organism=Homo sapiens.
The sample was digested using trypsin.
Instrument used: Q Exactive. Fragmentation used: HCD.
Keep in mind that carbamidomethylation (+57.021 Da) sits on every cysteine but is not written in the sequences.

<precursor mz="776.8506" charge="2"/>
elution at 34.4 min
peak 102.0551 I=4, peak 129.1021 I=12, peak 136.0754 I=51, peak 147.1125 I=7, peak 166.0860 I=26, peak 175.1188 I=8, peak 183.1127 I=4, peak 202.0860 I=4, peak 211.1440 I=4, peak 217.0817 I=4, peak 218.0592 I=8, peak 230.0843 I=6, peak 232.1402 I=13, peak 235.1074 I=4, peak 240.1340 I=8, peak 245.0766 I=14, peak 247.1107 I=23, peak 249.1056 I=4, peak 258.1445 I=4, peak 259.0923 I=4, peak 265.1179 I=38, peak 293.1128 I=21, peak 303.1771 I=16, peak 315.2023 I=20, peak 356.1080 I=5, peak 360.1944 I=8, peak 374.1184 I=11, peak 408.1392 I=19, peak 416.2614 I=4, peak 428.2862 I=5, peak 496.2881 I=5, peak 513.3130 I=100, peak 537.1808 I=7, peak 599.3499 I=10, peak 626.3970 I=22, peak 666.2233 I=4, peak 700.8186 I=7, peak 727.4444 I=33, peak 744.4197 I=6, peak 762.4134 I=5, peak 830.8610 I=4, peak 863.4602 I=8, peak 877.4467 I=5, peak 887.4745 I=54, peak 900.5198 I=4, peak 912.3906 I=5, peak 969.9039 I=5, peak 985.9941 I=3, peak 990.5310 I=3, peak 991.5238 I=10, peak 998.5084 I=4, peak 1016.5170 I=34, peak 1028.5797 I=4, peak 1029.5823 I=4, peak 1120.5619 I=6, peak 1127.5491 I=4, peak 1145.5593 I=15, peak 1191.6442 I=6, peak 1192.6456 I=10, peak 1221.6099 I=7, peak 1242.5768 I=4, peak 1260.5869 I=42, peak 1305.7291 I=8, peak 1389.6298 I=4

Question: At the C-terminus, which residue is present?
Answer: Arginine, i.e. R.

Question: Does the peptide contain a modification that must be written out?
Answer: No modification to report.

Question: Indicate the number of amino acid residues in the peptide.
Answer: 13 amino acid residues.

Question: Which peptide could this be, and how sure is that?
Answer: YEDEECTLPIAGR
Match probability: 0.99

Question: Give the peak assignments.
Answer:
175.1188	y1
232.1402	y2
303.1771	y3
416.2614	y4
513.3130	y5
626.3970	y6
727.4444	y7
887.4745	y8
1016.5170	y9
1145.5593	y10
1260.5869	y11
1389.6298	y12
293.1128	b2
408.1392	b3
537.1808	b4
666.2233	b5
496.2881	y5-NH3
998.5084	y9-H2O
1127.5491	y10-H2O
1242.5768	y11-H2O
265.1179	a2
211.1440	int. LP
217.0817	int. ED-CO
245.0766	int. ED
259.0923	int. EE
356.1080	int. EDE-H2O
374.1184	int. EDE
102.0551	Imm-E
136.0754	Imm-Y

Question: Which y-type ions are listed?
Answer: y1, y2, y3, y4, y5, y6, y7, y8, y9, y10, y11 and y12.

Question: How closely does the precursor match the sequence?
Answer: Computed m/z 776.8510, giving -0.6 ppm error.